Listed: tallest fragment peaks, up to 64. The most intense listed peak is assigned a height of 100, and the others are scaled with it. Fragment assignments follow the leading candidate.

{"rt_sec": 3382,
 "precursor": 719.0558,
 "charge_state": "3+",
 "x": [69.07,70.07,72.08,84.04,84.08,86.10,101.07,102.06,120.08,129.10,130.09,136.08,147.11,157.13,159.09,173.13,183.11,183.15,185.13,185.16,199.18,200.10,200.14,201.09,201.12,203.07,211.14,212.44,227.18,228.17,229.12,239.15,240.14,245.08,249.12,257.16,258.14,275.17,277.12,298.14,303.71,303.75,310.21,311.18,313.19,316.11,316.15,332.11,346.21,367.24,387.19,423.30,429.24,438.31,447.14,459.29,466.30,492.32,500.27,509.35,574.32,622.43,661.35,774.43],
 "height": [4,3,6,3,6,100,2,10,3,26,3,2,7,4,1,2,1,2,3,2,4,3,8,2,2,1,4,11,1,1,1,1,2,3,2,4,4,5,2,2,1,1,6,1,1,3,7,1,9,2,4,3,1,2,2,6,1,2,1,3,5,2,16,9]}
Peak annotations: 70.07 [imm P] | 72.08 [imm V] | 84.04 [imm E-H2O] | 84.08 [imm K-NH3] | 86.10 [imm L/I] | 101.07 [imm Q] | 102.06 [imm E] | 129.10 [y(1)-H2O] | 130.09 [y(1)-NH3] | 147.11 [y(1)] | 157.13 [int. AI-CO] | 173.13 [int. IS-CO] | 183.11 [b(2)-NH3] | 183.15 [int. PL-CO] | 185.13 [int. AI] | 199.18 [int. IL-CO] | 200.10 [int. AQ] | 200.14 [b(2)] | 201.09 [int. EA] | 201.12 [int. IS] | 203.07 [int. SD] | 211.14 [int. PL] | 227.18 [int. IL] | 229.12 [int. DI] | 245.08 [int. DE] | 257.16 [y(2)-H2O] | 258.14 [y(2)-NH3] | 275.17 [y(2)] | 298.14 [int. ISD-H2O] | 310.21 [int. PLV] | 313.19 [int. IAQ] | 316.11 [int. DEA] | 316.15 [int. ISD] | 332.11 [int. SDE] | 346.21 [y(3)] | 387.19 [int. SDIA] | 423.30 [int. PLVI] | 429.24 [int. ILSD] | 438.31 [int. KPLV] | 447.14 [int. SDED] | 459.29 [y(4)] | 492.32 [b(5)-NH3] | 509.35 [b(5)] | 574.32 [y(5)] | 622.43 [b(6)] | 661.35 [y(6)] | 774.43 [y(7)]
Best hit: AKPLVISDEDEAILSDIAQK (near certain)
Modified residues: none; Chemical formula: C94H159N23O34; Precursor error: +1.7 ppm; Share of listed intensity explained: 89%; Backbone bonds with an ion: 10 of 19; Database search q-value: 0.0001; Protein match: Phosphoenolpyruvate carboxylase (ppcA, A0A3F3H8B0); Protein's organism: Fructobacillus tropaeoli; Measured neutral mass: 2154.146 Da; Stretches of unproven order: A1-K2, P3-V5, S7-I13

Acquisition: Material from Fructobacillus tropaeoli was analysed. Sample conditions: strain: CRL 2034; material: cell-free extract; medium: MRSf; time: 24 h growth; extract: size-exclusion chromatography selenium peak fraction, trypsin digest. The proteins underwent trypsin digestion. Instrument used: Q Exactive HF. Fragmentation used: HCD.